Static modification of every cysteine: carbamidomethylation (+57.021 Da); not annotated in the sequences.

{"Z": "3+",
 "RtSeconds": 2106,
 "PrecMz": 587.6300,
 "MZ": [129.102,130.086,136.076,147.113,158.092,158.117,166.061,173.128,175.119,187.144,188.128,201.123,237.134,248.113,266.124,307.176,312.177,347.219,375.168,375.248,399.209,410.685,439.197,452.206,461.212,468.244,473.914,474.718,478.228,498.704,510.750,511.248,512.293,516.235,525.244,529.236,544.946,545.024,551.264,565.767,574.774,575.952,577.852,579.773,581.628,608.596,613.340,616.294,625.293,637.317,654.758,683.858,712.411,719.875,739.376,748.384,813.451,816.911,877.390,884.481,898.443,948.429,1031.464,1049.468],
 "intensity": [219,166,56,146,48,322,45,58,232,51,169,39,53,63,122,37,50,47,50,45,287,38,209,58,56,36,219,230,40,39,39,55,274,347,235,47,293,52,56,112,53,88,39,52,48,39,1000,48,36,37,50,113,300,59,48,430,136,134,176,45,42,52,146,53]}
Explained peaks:
158.092	y1-NH3
173.128	int(TV-CO)
175.119	y1
201.123	int(TV)
248.113	b3-H2O
266.124	b3
307.176	y5++
312.177	y2
399.209	y3
439.197	b9++
474.718	b10++
512.293	y4
516.235	b11-H2O++
525.244	b11++
544.946	y15+++
551.264	b5
565.767	b12-H2O++
574.774	b12++
581.628	prec-H2O+++
613.340	y5
616.294	b13-H2O++
625.293	b13++
683.858	y13++
712.411	y6
739.376	y14-H2O++
748.384	y14++
813.451	y7
816.911	y15++
877.390	b9
884.481	y8
948.429	b10
1031.464	b11-H2O
1049.468	b11
Assignment: GAHERPGGDATVTISHR
Reliability: 99%
Chemical formula: C72H117N27O25 | Theoretical neutral mass: 1759.8714 Da | Mass error: -1.8 ppm | Intensity explained: 69% | Organism: Homo sapiens | Measured neutral mass: 1759.868 Da

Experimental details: This one is from Homo sapiens. Fragmented by HCD.